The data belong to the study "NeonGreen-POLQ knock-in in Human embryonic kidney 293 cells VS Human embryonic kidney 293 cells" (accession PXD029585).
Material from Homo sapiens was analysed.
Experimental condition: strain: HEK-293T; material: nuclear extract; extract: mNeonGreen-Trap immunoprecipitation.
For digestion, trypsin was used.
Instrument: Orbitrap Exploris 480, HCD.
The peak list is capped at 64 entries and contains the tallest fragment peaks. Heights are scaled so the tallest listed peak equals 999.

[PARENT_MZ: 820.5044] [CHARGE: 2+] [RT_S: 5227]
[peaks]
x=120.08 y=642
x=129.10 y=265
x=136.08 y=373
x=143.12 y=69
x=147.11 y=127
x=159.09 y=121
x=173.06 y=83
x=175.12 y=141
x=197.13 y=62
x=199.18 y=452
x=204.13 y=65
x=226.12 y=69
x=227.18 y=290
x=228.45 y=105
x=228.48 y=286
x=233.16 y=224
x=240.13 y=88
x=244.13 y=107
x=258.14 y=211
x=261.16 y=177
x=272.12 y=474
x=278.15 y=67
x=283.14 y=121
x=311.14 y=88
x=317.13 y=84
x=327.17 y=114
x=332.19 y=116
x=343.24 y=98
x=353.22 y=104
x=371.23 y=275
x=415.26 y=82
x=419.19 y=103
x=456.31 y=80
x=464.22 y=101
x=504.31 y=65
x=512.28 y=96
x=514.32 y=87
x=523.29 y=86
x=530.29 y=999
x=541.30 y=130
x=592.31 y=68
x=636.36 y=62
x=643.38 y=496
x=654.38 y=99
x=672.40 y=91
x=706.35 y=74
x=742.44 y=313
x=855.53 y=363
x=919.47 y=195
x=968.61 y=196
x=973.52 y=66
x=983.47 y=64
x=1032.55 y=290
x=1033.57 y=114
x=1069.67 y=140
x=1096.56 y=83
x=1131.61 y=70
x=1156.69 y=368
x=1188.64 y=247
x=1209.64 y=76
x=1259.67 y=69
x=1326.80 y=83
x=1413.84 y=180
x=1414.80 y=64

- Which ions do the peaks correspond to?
  y1 = 147.11, y2 = 204.13, y4 = 332.19, y6 = 530.29, y7 = 643.38, y8 = 742.44, y9 = 855.53, y10 = 968.61, y11 = 1069.67, y12 = 1156.69, y14 = 1326.80, y15 = 1413.84, b2 = 227.18, b4 = 371.23, b7 = 672.40, y1-H2O = 129.10, y3-NH3 = 258.14, y6-H2O = 512.28, b4-H2O = 353.22, b7-H2O = 654.38, a2 = 199.18, a4 = 343.24, internal PTGA = 327.17, internal ISTL = 415.26

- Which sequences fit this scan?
  ILSGISTLLVLPTGAGK
Assignment confidence: very strong
Looks chimeric with: DGVFLYFEDNAGVIVNNKGEMK [z=3] - b2 = 173.06, b3 = 272.12, y2 = 278.15, b4 = 419.19, y4 = 464.22, y6 = 706.35, y8 = 919.47, y9 = 1032.55, y11 = 1188.64